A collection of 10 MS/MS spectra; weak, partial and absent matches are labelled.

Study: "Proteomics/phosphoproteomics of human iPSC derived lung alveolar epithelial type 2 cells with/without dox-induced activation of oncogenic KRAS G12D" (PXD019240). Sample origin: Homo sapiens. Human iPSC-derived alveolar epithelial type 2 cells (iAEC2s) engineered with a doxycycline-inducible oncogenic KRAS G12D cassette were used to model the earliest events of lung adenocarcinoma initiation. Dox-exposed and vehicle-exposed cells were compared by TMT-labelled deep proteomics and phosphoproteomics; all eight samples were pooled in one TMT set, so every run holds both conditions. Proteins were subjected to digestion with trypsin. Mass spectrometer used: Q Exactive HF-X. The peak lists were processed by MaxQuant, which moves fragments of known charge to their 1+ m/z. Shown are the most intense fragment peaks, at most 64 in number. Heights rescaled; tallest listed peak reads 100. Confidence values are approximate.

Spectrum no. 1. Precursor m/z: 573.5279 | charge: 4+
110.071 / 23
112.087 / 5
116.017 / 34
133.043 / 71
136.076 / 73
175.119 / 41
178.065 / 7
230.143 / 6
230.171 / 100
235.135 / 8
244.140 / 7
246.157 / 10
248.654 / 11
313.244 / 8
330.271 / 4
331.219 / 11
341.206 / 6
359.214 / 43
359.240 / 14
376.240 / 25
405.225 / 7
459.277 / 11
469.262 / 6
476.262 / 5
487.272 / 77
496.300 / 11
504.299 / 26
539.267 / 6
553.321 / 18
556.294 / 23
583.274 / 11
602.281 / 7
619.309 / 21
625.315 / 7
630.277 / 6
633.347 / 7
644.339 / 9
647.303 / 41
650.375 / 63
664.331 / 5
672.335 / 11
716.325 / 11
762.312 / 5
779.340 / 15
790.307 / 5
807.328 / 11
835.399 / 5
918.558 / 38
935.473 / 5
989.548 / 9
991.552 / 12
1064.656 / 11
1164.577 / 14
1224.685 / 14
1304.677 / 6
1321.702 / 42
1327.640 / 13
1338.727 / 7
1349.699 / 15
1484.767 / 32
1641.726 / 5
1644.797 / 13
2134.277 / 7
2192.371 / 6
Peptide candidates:
1. [TMT6plex]-EQC[Carbamidomethyl]C[Carbamidomethyl]YN[Ammonia-loss]C[Carbamidomethyl]GK[TMT6plex]PGHLAR (0.75)
2. anything else (0.25)
Annotation: 110.071 immonium H | 112.087 immonium R-NH3 | 133.043 immonium C(cam) | 136.076 immonium Y | 175.119 y1 | 230.171 cleaved tag | 246.157 y2 | 248.654 y4++ | 331.219 a1 | 359.214 b1 | 359.240 y3 | 405.225 internal PGHL | 459.277 a2 | 469.262 b2-H2O | 476.262 internal PGHLA | 487.272 b2 | 496.300 y4 | 553.321 y5 | 602.281 y13+++ | 619.309 a3 | 630.277 b3-NH3 | 633.347 y6-NH3 | 647.303 b3 | 650.375 y6 | 672.335 internal N[Ammonia-loss]C[Carbamidomethyl]GK[TMT6plex] | 779.340 a4 | 790.307 b4-NH3 | 807.328 b4 | 1064.656 y8 | 1224.685 y9 | 1304.677 y10-NH3 | 1321.702 y10 | 1484.767 y11 | 1641.726 b9 | 1644.797 y12

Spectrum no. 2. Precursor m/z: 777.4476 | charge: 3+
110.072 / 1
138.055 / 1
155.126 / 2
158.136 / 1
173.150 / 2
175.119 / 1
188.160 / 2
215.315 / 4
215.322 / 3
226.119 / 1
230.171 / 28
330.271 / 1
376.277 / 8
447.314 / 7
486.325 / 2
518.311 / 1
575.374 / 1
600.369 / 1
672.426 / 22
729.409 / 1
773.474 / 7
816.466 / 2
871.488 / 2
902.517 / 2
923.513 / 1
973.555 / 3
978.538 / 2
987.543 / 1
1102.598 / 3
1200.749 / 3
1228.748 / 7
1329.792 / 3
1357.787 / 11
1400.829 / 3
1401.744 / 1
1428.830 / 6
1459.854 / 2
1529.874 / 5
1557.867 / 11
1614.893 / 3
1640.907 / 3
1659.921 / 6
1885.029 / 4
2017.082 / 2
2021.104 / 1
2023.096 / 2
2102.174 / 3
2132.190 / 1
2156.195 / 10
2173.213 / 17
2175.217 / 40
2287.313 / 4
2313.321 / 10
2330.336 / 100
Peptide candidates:
1. K[TMT6plex]QNEAAK[TMT6plex]EAETPQAK[TMT6plex] (0.95)
Formula: C92[13C]12H175N24[15N]3O32
Calculated monoisotopic mass: 2329.3210 Da
Backbone bonds with an ion: 12 of 14
Annotation: 230.171 cleaved tag | 330.271 a1 | 376.277 y1 | 447.314 y2 | 486.325 b2 | 575.374 y3 | 600.369 b3 | 672.426 y4 | 729.409 b4 | 773.474 y5 | 871.488 b6 | 902.517 y6 | 973.555 y7 | 978.538 y14-NH3++ | 1102.598 y8 | 1200.749 a7 | 1228.748 b7 | 1329.792 a8 | 1357.787 b8 | 1400.829 a9 | 1428.830 b9 | 1459.854 y9 | 1529.874 a10 | 1557.867 b10 | 1640.907 b11-H2O | 2330.336 prec

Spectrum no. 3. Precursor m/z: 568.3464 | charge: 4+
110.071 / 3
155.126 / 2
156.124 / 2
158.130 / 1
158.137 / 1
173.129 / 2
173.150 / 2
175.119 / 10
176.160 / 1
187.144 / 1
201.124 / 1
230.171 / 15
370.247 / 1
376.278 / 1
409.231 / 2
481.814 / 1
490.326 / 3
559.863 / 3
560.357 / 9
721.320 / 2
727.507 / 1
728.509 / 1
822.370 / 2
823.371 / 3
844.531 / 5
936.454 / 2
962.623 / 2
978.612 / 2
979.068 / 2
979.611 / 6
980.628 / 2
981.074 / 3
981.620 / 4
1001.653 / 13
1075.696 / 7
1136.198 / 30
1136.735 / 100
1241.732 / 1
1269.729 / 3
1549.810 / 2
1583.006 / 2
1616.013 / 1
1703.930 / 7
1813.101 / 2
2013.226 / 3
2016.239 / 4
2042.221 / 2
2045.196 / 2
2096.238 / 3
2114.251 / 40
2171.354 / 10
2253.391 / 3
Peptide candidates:
1. [TMT6plex]-K[Succinyl]TESHK[TMT6plex]PGK[TMT6plex]NK[TMT6plex] (0.40)
2. anything else (0.60)
Annotation: 110.071 immonium H | 230.171 cleaved tag | 376.278 y1 | 490.326 y2 | 1001.653 y5 | 1241.732 a6 | 1269.729 b6 | 1583.006 y8 | 1813.101 y10

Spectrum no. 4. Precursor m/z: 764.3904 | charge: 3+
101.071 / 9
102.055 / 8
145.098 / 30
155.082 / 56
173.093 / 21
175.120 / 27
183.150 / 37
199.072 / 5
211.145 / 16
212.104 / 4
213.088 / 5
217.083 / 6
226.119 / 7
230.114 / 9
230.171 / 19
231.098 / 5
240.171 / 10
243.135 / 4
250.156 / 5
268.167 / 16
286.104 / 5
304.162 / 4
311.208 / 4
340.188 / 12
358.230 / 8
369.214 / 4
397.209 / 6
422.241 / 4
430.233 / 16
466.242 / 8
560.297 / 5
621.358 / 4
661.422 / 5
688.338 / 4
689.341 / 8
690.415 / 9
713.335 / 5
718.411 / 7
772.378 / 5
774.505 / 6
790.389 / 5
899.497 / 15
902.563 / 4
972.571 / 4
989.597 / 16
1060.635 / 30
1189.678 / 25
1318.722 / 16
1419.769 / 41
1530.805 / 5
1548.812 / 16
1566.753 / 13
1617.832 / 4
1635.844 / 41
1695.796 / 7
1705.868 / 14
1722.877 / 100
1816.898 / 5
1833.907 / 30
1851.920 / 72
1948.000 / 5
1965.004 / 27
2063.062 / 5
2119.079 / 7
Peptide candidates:
1. TAGPLESSETEEASQLK[TMT6plex]ER (0.99)
Formula: C92[13C]4H160N25[15N]O38
Calculated monoisotopic mass: 2290.1491 Da
Backbone bonds with an ion: 17 of 18
Annotation: 101.071 immonium Q | 102.055 immonium E | 145.098 a2 | 155.082 b2-H2O | 173.093 b2 | 175.120 y1 | 183.150 internal PL-CO | 199.072 internal ES-H2O | 211.145 internal PL | 212.104 b3-H2O | 213.088 internal ET-H2O | 217.083 internal ES | 226.119 internal AGP | 230.114 b3 | 230.171 cleaved tag | 231.098 internal ET | 243.135 internal LE | 268.167 internal GPL | 304.162 y2 | 340.188 internal PLE | 397.209 internal GPLE | 422.241 b5-H2O | 661.422 y3 | 774.505 y4 | 902.563 y5 | 972.571 y6-NH3 | 989.597 y6 | 1060.635 y7 | 1189.678 y8 | 1318.722 y9 | 1419.769 y10 | 1530.805 y11-H2O | 1548.812 y11 | 1617.832 y12-H2O | 1635.844 y12 | 1722.877 y13 | 1833.907 y14-H2O | 1851.920 y14 | 1965.004 y15 | 2119.079 y17

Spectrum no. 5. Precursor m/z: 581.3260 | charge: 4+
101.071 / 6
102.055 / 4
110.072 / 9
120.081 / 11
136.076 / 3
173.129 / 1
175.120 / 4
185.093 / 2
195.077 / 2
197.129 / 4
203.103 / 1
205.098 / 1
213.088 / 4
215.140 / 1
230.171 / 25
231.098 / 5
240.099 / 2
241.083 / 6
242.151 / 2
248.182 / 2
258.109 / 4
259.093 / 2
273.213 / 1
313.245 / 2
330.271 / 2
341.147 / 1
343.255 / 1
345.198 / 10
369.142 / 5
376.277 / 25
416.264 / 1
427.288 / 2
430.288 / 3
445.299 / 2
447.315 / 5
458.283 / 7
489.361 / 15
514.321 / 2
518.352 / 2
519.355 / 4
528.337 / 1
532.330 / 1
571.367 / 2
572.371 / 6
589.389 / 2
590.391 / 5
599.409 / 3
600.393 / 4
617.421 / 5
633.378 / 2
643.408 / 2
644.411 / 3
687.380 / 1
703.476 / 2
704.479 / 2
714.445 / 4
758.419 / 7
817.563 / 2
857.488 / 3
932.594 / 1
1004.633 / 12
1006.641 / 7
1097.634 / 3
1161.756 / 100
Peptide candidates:
1. EEQETTSSK[TMT6plex]ITELQLK[TMT6plex] (0.85)
2. anything else (0.15)
Formula: C94[13C]8H174N22[15N]2O36
Calculated monoisotopic mass: 2321.2732 Da
Backbone bonds with an ion: 4 of 15
Annotation: 101.071 immonium Q | 102.055 a1 | 230.171 cleaved tag | 231.098 a2 | 241.083 b2-H2O | 259.093 b2 | 369.142 b3-H2O | 376.277 y1 | 489.361 y2 | 528.337 y7-H2O++ | 599.409 y3-H2O | 600.393 y3-NH3 | 617.421 y3

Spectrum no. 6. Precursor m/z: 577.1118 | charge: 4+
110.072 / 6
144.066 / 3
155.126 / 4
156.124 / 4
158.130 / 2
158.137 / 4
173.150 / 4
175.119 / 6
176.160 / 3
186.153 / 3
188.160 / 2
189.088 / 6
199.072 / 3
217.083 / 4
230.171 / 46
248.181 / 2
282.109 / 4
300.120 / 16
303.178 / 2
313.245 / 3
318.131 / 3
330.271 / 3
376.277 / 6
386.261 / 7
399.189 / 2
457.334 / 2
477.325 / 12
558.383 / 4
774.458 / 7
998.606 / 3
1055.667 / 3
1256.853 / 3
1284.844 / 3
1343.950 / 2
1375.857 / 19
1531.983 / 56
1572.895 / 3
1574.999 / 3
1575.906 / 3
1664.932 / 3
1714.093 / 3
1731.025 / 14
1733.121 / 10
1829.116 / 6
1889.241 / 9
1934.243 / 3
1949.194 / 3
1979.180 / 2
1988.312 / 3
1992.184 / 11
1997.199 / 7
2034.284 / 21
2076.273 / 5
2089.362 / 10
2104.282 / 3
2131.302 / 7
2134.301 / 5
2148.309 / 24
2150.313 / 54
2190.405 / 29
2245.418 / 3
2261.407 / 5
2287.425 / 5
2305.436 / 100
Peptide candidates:
1. DTTVK[TMT6plex]PGAK[TMT6plex]K[TMT6plex]DTK[TMT6plex] (0.99)
Formula: C91[13C]16H185N21[15N]4O29
Calculated monoisotopic mass: 2304.4188 Da
Backbone bonds with an ion: 8 of 12
Annotation: 189.088 a2 | 199.072 b2-H2O | 217.083 b2 | 230.171 cleaved tag | 300.120 b3-H2O | 318.131 b3 | 376.277 y1 | 399.189 b4-H2O | 477.325 y2 | 558.383 internal TVK[TMT6plex] | 774.458 b5 | 1055.667 internal PGAK[TMT6plex]K[TMT6plex]D | 1531.983 y8 | 1714.093 b10 | 1829.116 b11 | 1889.241 y9 | 1988.312 y10 | 2089.362 y11 | 2190.405 y12 | 2305.436 prec

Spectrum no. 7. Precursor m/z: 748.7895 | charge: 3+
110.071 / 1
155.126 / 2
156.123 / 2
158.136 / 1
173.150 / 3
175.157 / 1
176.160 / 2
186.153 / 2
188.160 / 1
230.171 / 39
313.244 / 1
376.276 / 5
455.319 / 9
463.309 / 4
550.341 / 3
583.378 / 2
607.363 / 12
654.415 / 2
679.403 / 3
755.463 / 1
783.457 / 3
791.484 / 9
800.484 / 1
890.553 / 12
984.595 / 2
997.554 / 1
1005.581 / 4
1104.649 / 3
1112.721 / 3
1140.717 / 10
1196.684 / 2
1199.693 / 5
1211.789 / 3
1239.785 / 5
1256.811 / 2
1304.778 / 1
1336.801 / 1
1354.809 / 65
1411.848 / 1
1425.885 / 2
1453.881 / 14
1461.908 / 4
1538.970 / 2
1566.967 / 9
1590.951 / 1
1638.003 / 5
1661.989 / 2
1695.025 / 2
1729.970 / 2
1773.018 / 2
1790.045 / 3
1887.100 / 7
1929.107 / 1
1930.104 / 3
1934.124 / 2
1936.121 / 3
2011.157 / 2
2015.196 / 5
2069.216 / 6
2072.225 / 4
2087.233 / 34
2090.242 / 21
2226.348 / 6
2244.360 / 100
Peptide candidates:
1. K[TMT6plex]PQAEK[TMT6plex]VDVIAGSSK[TMT6plex] (0.98)
Formula: C91[13C]12H177N22[15N]3O29
Calculated monoisotopic mass: 2243.3458 Da
Backbone bonds with an ion: 14 of 14
Annotation: 230.171 cleaved tag | 376.276 y1 | 455.319 b2 | 463.309 y2 | 550.341 y3 | 583.378 b3 | 607.363 y4 | 654.415 b4 | 755.463 a5 | 783.457 b5 | 791.484 y6 | 890.553 y7 | 1005.581 y8 | 1104.649 y9 | 1112.721 a6 | 1140.717 b6 | 1211.789 a7 | 1239.785 b7 | 1336.801 b8-H2O | 1354.809 b8 | 1425.885 a9 | 1453.881 b9 | 1461.908 y10 | 1538.970 a10 | 1566.967 b10 | 1590.951 y11 | 1638.003 b11 | 1661.989 y12 | 1695.025 b12 | 1773.018 y13-NH3 | 1790.045 y13 | 1887.100 y14 | 2244.360 prec

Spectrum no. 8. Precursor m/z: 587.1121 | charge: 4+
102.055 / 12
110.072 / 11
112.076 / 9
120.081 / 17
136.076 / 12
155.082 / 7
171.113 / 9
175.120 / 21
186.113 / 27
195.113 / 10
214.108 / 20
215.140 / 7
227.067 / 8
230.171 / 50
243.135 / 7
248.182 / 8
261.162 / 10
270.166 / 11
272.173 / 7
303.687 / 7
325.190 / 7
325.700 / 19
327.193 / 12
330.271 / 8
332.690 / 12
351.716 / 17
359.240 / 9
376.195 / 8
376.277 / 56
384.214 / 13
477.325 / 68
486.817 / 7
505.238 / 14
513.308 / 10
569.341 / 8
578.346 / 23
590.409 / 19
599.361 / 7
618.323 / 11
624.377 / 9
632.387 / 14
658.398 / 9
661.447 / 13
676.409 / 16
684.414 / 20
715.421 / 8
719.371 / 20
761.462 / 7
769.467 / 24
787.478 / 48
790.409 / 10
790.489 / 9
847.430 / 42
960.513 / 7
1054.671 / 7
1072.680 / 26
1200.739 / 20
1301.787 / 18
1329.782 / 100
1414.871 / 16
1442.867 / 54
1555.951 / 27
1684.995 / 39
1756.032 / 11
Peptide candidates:
1. [TMT6plex]-SGLK[Succinyl]K[TMT6plex]QELLEALTK[TMT6plex] (0.90)
Formula: C97[13C]12H188N21[15N]3O31
Calculated monoisotopic mass: 2344.4186 Da
Backbone bonds with an ion: 10 of 13
Annotation: 102.055 immonium E | 171.113 internal GL | 215.140 internal LT | 230.171 cleaved tag | 243.135 internal EL | 376.277 y1 | 477.325 y2 | 590.409 y3 | 661.447 y4 | 715.421 b4 | 769.467 b9-H2O++ | 790.489 y5 | 1054.671 b5-H2O | 1072.680 b5 | 1200.739 b6 | 1301.787 a7 | 1329.782 b7 | 1414.871 a8 | 1442.867 b8 | 1555.951 b9 | 1684.995 b10 | 1756.032 b11

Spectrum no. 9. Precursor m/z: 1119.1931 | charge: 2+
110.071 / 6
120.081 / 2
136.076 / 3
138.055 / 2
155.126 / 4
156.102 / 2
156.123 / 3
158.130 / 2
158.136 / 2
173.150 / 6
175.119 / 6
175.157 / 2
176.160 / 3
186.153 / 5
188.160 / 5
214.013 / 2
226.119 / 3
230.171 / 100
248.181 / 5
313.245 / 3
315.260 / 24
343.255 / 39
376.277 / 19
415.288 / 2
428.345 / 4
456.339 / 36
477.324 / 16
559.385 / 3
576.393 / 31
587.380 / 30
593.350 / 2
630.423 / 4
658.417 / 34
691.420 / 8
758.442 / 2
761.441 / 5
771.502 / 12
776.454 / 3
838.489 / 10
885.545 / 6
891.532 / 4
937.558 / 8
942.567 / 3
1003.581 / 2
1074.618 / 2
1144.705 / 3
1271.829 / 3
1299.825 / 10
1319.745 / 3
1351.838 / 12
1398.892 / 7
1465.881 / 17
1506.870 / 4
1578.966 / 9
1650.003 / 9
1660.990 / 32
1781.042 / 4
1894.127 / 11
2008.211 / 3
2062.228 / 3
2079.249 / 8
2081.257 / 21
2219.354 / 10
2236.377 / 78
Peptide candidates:
1. [TMT6plex]-ILMAINGK[TMT6plex]VFDVTK[TMT6plex] picked at isotope +1 (0.99)
Formula: C95[13C]12H181N20[15N]3O25S
Calculated monoisotopic mass: 2235.3633 Da
Backbone bonds with an ion: 13 of 13
Annotation: 120.081 immonium F | 230.171 cleaved tag | 315.260 a1 | 343.255 b1 | 376.277 y1 | 415.288 internal GK[TMT6plex] | 428.345 a2 | 456.339 b2 | 477.324 y2 | 559.385 a3 | 576.393 y3 | 587.380 b3 | 630.423 a4 | 658.417 b4 | 691.420 y4 | 771.502 b5 | 838.489 y5 | 885.545 b6 | 937.558 y6 | 942.567 b7 | 1271.829 a8 | 1299.825 b8 | 1351.838 y8 | 1398.892 b9 | 1465.881 y9 | 1578.966 y10 | 1650.003 y11 | 1660.990 b11 | 1781.042 y12 | 1894.127 y13 | 2236.377 prec

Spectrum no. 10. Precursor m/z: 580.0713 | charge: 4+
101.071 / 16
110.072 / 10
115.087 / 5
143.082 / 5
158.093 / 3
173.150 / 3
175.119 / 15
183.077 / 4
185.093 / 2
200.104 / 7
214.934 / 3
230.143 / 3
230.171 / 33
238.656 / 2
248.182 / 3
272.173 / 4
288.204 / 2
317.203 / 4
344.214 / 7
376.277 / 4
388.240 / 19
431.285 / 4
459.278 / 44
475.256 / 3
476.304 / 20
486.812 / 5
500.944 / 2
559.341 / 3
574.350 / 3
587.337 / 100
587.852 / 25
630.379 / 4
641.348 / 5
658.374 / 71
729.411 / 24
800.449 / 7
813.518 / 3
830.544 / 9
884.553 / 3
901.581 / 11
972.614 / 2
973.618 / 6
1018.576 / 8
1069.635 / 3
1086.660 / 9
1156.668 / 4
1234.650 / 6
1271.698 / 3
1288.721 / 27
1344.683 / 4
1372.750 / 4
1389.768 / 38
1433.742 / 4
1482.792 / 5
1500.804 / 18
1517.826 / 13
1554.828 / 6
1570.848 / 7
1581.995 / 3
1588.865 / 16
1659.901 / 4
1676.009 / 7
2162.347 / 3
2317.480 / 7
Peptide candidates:
1. [TMT6plex]-SAAQAAAQTN[Deamidated]SNAAGK[TMT6plex]QLR (0.85)
2. [TMT6plex]-SAAQAAAQTNSN[Deamidated]AAGK[TMT6plex]QLR (0.05)
Formula: C90[13C]8H167N29[15N]2O33
Calculated monoisotopic mass: 2316.2552 Da
Backbone bonds with an ion: 15 of 18
Annotation, assuming the first: 101.071 immonium Q | 115.087 internal AA-CO | 143.082 internal AA | 158.093 y1-NH3 | 175.119 y1 | 200.104 internal AQ | 230.171 cleaved tag | 288.204 y2 | 317.203 b1 | 388.240 b2 | 431.285 a3 | 459.278 b3 | 486.812 y7++ | 559.341 a4 | 587.337 b4 | 630.379 a5 | 641.348 b5-NH3 | 658.374 b5 | 729.411 b6 | 800.449 b7 | 813.518 y5-NH3 | 830.544 y5 | 884.553 y6-NH3 | 901.581 y6 | 972.614 y7 | 1069.635 y8-NH3 | 1086.660 y8 | 1156.668 y9-NH3 | 1271.698 y10-NH3 | 1288.721 y10 | 1372.750 y11-NH3 | 1389.768 y11 | 1500.804 y12-NH3 | 1517.826 y12 | 1570.848 y13-H2O | 1588.865 y13 | 1659.901 y14